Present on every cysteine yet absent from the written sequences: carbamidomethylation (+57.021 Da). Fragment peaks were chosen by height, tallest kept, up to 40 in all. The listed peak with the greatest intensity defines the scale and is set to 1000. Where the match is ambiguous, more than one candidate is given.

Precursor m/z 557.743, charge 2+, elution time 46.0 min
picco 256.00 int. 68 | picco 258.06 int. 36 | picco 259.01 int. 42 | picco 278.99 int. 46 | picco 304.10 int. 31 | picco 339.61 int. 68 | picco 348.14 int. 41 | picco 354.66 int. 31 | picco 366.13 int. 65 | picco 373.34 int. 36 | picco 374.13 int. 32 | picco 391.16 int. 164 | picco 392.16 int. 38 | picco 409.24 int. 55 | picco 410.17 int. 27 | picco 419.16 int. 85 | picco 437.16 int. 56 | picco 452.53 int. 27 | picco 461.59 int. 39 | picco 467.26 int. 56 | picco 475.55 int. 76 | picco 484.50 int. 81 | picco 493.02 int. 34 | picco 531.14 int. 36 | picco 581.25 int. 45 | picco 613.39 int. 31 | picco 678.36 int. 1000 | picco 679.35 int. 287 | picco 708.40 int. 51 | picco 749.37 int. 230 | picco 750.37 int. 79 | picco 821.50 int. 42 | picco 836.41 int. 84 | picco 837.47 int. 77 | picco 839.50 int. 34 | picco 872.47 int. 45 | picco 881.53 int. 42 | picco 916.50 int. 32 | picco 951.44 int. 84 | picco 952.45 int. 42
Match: YN(deam)SAPNYRE
ID confidence: 98%
Monoisotopic mass: 1113.4727 Da | Matched intensity: 67% | Bond coverage: 8 of 8 | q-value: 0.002 | Protein: Probable ketol-acid reductoisomerase, mitochondrial (ilv5, P78827) | Residues: 365-373 | Neutral mass: 1113.471 Da | Residues the ladder does not order: none
Peak assignments: 278.99 b2; 304.10 y2; 348.14 b3-H2O; 366.13 b3; 419.16 b4-H2O; 437.16 b4; 467.26 y3; 484.50 b8 2+; 581.25 y4; 678.36 y5; 679.35 y5 M+1; 749.37 y6; 750.37 y6 M+1; 836.41 y7; 951.44 y8; 952.45 y8 M+1

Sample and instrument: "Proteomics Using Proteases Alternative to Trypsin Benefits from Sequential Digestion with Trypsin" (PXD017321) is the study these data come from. The sample was sourced from Schizosaccharomyces pombe OY26. Recorded for this sample: strain: oy26; material: whole cell lysate; extract: in-gel digest with GluC. Protease: Glu-C. MS2 spectra: CID, acquired on LTQ Orbitrap Elite. Fragments were measured at unit resolution, so match them within 0.5 m/z.